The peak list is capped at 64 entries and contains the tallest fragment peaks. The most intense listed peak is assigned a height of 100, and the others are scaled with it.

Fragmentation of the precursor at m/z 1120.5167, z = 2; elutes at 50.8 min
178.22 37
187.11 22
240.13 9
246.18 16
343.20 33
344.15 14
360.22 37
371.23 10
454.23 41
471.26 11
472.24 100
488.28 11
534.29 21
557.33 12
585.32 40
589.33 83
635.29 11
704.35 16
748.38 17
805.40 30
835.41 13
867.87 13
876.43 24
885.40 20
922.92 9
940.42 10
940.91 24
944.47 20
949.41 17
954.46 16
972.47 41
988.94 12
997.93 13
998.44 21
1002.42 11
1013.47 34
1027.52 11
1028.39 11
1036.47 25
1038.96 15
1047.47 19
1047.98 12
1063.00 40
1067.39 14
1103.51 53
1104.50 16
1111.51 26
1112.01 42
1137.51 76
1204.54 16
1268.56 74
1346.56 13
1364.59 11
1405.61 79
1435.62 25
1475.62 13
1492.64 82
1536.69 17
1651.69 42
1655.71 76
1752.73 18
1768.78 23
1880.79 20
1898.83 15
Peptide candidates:
- DVKEIYSHMTC(+57.02)ATDTQNVK: 99%
Calculated monoisotopic mass: 2239.0249 Da
Precursor error: -2.7 ppm
Matched intensity: 90%
Backbone bonds with an ion: 18 of 18
Precursor neutral mass: 2239.019 Da
Ions assigned: a2 at 187.11, y2 at 246.18, b3 at 343.20, int TQN at 344.15, y3 at 360.22, int KEI at 371.23, b4-H2O at 454.23, y4-NH3 at 471.26, b4 at 472.24, y4 at 488.28, int KEIY at 534.29, a5 at 557.33, b5 at 585.32, y5 at 589.33, y6 at 704.35, b6 at 748.38, y7 at 805.40, b7 at 835.41, b15-H2O²⁺ at 867.87, y8 at 876.43, y16-H2O²⁺ at 940.42, b16²⁺ at 940.91, a8 at 944.47, y16²⁺ at 949.41, b8-H2O at 954.46, b8 at 972.47, b17-H2O²⁺ at 988.94, b17²⁺ at 997.93, b17²⁺ M+1 at 998.44, y17²⁺ at 1013.47, y9 at 1036.47, b18-NH3²⁺ at 1038.96, b18²⁺ at 1047.47, y18²⁺ at 1063.00, b9 at 1103.51, p-H2O²⁺ at 1111.51, p-NH3²⁺ at 1112.01, y10 at 1137.51, b10 at 1204.54, y11 at 1268.56, b11-H2O at 1346.56, b11 at 1364.59, y12 at 1405.61, b12 at 1435.62, y13-NH3 at 1475.62, y13 at 1492.64, b13 at 1536.69, b14 at 1651.69, y14 at 1655.71, b15 at 1752.73, y15 at 1768.78, b16 at 1880.79

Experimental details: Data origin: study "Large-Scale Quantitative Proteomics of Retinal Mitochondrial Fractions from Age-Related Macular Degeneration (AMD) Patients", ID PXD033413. Taxon: Homo sapiens. The sample: material: retinal pigment epithelium, organelle-enriched fraction; clinical group: early AMD (Minnesota Grading System stage 2). Protein cleavage by trypsin. The peptides were measured on Orbitrap Fusion Lumos.